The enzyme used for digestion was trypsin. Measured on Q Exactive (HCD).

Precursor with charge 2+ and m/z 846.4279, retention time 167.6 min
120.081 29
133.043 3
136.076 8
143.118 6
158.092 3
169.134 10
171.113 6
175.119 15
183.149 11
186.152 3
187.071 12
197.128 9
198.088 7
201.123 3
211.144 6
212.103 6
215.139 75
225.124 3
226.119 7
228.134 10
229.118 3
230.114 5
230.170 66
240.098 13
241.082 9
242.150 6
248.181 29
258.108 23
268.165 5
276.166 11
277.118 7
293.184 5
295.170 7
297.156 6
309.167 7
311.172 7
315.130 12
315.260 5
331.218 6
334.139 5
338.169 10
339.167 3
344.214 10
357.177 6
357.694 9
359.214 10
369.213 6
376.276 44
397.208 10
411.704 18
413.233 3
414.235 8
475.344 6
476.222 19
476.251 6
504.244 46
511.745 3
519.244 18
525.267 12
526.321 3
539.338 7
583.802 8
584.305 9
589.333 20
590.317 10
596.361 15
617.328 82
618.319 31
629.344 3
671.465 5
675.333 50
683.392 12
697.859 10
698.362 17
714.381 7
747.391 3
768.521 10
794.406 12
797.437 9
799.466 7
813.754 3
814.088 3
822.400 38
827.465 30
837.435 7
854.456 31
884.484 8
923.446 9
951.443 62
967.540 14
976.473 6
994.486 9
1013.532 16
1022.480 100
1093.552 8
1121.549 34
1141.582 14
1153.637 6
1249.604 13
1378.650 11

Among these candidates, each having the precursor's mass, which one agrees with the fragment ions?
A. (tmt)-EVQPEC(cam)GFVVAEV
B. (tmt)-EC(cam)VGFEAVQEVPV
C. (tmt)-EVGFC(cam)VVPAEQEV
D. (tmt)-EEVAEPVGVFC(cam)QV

Best fit: B
Matches (b and y ions) = 2 for A, 10 for B, 2 for C and 1 for D.

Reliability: secure
Peak labels: 120.081 imm F; 133.043 imm C(cam); 197.128 y(2)-H2O; 215.139 y(2); 230.170 tag ion; 331.218 a(1); 334.139 internal GFE; 339.167 internal VQE-H2O; 357.177 internal VQE; 359.214 b(1); 519.244 b(2); 590.317 a(3); 675.333 b(4); 794.406 a(5); 822.400 b(5); 923.446 a(6); 951.443 b(6); 994.486 a(7); 1022.480 b(7); 1093.552 a(8); 1121.549 b(8); 1249.604 b(9); 1378.650 b(10)